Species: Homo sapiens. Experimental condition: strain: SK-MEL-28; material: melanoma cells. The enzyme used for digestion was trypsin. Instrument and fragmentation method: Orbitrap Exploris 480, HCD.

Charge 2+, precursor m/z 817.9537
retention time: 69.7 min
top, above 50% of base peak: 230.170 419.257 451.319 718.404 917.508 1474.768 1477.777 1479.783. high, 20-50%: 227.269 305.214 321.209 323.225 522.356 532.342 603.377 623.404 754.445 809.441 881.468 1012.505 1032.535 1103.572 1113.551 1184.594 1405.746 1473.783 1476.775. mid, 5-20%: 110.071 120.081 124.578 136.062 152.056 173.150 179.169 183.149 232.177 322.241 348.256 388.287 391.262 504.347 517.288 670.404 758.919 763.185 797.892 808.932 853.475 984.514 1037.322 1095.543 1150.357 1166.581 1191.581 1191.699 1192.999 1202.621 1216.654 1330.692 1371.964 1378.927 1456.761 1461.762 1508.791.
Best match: (+304.21)-NIADYMTAK(+304.21)
Match confidence: 99%
Molecular formula: C60[13C]14H121N13[15N]4O21S
Error: -4.1 ppm
Cleavages seen: 8 of 8
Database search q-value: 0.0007
Neutral mass: 1633.893 Da
Specificity: one end was not made by the enzyme
Order taken from the database: none
What each peak is:
305.21 whole tag
391.26 a1
419.26 b1
451.32 y1
504.35 a2
522.36 y2
532.34 b2
603.38 b3
623.40 y3
718.40 b4
754.45 y4
809.44 p-NH3²⁺
853.48 a5
881.47 b5
917.51 y5
984.51 a6
1012.51 b6
1032.54 y6
1095.54 b7-H2O
1103.57 y7
1113.55 b7
1166.58 b8-H2O
1184.59 b8
1216.65 y8